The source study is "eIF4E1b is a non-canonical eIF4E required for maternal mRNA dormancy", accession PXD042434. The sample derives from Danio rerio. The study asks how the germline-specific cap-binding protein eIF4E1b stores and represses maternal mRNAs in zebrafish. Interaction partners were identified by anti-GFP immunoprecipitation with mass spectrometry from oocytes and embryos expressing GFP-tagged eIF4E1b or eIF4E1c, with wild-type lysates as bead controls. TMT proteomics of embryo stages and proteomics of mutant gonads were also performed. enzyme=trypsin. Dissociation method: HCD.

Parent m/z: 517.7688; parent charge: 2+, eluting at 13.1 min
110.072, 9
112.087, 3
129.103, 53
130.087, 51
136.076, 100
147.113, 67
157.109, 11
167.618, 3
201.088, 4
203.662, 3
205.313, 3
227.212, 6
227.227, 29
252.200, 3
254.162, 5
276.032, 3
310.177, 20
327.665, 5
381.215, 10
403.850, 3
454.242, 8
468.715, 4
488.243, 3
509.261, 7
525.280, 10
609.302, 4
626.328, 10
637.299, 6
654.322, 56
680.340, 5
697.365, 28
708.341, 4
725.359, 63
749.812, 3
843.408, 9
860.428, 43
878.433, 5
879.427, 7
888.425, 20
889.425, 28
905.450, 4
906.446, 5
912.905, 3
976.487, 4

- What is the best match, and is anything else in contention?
  #1 RPAEAEAYK (confidence 99%)

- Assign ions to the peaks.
  - Y immonium, 136.076
- y1, 147.113
- b7, 725.359
- b6, 654.322
- y1-H2O, 129.103
- y1-NH3, 130.087
- a8, 860.428
- a7, 697.365
- y2, 310.177
- b8, 888.425
- b5, 525.280
- y3, 381.215
- a6, 626.328
- b4, 454.242
- b6-NH3, 637.299
- y8, 878.433
- b2, 254.162
- b6^2, 327.665
- int AE, 201.088
- R-NH3 immonium, 112.087

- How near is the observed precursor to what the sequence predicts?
  Against the calculated m/z of 517.7669, the error is +3.7 ppm.